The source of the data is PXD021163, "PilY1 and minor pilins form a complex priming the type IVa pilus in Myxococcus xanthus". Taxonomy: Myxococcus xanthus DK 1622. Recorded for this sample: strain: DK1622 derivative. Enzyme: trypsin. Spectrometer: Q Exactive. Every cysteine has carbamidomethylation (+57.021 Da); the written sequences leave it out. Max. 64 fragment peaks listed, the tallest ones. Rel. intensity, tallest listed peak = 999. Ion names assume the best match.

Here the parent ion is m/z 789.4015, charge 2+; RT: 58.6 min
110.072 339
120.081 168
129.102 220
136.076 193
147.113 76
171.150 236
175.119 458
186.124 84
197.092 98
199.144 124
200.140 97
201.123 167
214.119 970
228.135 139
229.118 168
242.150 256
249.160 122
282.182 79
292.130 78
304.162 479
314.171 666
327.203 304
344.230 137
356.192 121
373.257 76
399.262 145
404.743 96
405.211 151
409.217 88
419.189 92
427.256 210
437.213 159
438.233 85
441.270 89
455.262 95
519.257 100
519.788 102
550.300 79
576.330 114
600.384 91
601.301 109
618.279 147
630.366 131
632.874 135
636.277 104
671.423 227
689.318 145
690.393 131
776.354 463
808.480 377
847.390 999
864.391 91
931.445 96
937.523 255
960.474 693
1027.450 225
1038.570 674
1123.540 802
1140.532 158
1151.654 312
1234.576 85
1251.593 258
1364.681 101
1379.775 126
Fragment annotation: {"175.119": "y1 +R", "304.162": "y2 +E", "419.189": "y3 +D", "618.279": "y5 +AQ", "689.318": "y6 +A", "776.354": "y7 +S", "847.390": "y8 +A", "960.474": "y9 +I", "1123.540": "y10 +Y", "1251.593": "y11 +Q", "1364.681": "y12 +L", "214.119": "b2 +VN", "327.203": "b3 +L", "455.262": "b4 +Q", "1234.576": "y11-NH3", "197.092": "b2-NH3", "438.233": "b4-NH3", "601.301": "b5-NH3", "186.124": "a2", "200.140": "internal-NL-CO", "228.135": "internal-NL", "242.150": "internal-LQ", "292.130": "internal-QY", "356.192": "internal-NLQ", "405.211": "internal-LQY", "519.257": "internal-NLQY", "136.076": "Y immonium"}
Peptide call: VNLQYIASAAQDER
Posterior probability: 99%
Calculated monoisotopic mass: 1576.7845 Da; Precursor error: +2.5 ppm; Matched intensity: 53%; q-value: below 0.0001; Protein match: DNA repair protein (MXAN_3572, Q1D6G1); Location: 1519-1532; Taxon: Myxococcus xanthus; Neutral mass: 1576.788 Da; Order not shown by the fragments: V1-N2, A10-Q11
Probably co-isolated: VVDLLTEHAQVVVR/2 at m/z 789.45, with b2 199.144, b3 314.171, y3 373.257, b4 427.256, y5 600.384, y6 671.423, y7 808.480, y8 937.523, y9 1038.570, y10 1151.654